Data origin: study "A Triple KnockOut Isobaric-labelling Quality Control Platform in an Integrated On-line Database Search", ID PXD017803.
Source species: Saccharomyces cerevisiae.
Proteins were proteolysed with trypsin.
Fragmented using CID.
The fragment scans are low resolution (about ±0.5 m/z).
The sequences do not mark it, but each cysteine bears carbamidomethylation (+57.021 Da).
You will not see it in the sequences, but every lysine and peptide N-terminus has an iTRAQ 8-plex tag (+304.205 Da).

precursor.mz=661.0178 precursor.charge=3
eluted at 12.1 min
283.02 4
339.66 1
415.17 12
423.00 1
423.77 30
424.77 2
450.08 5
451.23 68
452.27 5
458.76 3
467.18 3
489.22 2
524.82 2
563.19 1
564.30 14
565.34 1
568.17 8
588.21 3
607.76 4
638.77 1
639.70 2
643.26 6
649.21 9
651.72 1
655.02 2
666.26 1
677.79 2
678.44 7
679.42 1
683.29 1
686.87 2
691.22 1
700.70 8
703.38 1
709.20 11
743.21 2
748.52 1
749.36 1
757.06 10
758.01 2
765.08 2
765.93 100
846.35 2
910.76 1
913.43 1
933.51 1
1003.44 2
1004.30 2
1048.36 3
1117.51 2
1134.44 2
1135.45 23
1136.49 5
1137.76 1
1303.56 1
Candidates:
1. PSVDDDDSPANIK	99%
PTMs: only the fixed ones
Calculated mass: 1980.0261 Da
Intensity explained: 80%
Bond coverage: 7 of 12
Protein: [NU+] prion formation protein 1 (NEW1, Q08972)
Species: Saccharomyces cerevisiae
Labelled peaks: 765.93 -> b12 2+; 451.23 -> y1; 423.77 -> y5 2+; 1135.45 -> b8; 564.30 -> y2; 709.20 -> b11 2+; 757.06 -> b12-H2O 2+; 700.70 -> b11-H2O 2+ or b11-NH3 2+; 568.17 -> b8 2+; 678.44 -> y3; 643.26 -> b10-H2O 2+; 1136.49 -> b8 isotope; 452.27 -> y1 isotope; 607.76 -> b9-H2O 2+; 1048.36 -> b7; 588.21 -> b3; 846.35 -> y5; 489.22 -> b2; 933.51 -> y6; 565.34 -> y2 isotope; 679.42 -> y3 isotope